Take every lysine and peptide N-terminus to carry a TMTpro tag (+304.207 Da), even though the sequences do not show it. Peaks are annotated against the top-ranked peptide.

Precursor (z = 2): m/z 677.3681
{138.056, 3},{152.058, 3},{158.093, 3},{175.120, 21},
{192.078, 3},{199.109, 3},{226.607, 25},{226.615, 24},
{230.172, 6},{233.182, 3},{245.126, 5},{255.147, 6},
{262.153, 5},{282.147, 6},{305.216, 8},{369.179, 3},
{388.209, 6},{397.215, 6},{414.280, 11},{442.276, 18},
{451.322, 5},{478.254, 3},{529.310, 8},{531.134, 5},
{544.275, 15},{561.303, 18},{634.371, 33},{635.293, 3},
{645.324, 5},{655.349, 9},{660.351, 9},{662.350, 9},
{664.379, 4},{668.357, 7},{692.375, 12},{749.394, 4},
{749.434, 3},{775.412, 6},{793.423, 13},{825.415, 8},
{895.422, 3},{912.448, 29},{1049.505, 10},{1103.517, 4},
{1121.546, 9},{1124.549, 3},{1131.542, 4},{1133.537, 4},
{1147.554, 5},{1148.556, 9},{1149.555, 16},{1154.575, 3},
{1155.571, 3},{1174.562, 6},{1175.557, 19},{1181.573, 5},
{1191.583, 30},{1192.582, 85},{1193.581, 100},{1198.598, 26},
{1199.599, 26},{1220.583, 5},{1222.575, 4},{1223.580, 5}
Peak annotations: 175.120 -> y1, 262.153 -> y2, 561.303 -> y5, 662.350 -> y6, 825.415 -> y7, 912.448 -> y8, 442.276 -> b1, 529.310 -> b2, 692.375 -> b3, 793.423 -> b4, 397.215 -> b4^2, 158.093 -> y1-NH3, 245.126 -> y2-NH3, 544.275 -> y5-NH3, 645.324 -> y6-NH3, 895.422 -> y8-NH3, 775.412 -> b4-H2O, 388.209 -> b4-H2O^2, 414.280 -> a1, 664.379 -> a3, 668.357 -> parent-H2O^2, 305.216 -> intact tag
Interpretation: HSYTPTTSR
Certainty: 0.90
Elemental formula: C52[13C]7H93N15[15N]2O19
Protein match: Actin-binding LIM protein 1 (Ablim1, Q8K4G5)
Residues: 508-516
Observed mass: 1352.722 Da
Order taken from the database: P5-T7

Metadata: Biological source: Mus musculus. The protein sample was treated with trypsin for digestion. Note that the data were acquired on Orbitrap Exploris 480 with HCD fragmentation.